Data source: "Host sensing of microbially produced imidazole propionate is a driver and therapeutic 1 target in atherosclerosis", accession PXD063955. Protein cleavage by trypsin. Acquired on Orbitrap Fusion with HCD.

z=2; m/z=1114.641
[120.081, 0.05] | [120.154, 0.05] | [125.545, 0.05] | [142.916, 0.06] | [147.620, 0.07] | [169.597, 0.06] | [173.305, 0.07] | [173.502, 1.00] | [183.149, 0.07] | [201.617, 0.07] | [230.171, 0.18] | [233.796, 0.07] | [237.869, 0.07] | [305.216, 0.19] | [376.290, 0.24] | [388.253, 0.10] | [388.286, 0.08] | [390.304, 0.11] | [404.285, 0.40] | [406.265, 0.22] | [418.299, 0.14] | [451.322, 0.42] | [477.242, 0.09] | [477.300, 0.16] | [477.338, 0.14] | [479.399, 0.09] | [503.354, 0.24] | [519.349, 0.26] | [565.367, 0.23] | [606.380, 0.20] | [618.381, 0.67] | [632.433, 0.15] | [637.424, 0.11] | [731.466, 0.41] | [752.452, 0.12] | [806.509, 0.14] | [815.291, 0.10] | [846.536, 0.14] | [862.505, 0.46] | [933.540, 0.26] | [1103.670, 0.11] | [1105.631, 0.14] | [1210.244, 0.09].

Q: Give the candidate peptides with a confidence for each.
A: [+304.2071]-LTIVDTVGFGDQINK[+304.2071]
Confidence: 0.99

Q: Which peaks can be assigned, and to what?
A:
120.081,Imm-F
305.216,tag ion
390.304,a1
418.299,b1
451.322,y1
519.349,b2
565.367,y2
632.433,b3
806.509,y4
846.536,b5
1103.670,b8

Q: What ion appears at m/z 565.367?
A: m/z 565.367: y2, the last 2 residues (NK), charge 1+.

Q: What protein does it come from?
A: Septin-11 (Septin11, Q8C1B7), residues 96 to 110.

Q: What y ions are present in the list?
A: y1, y2 and y4.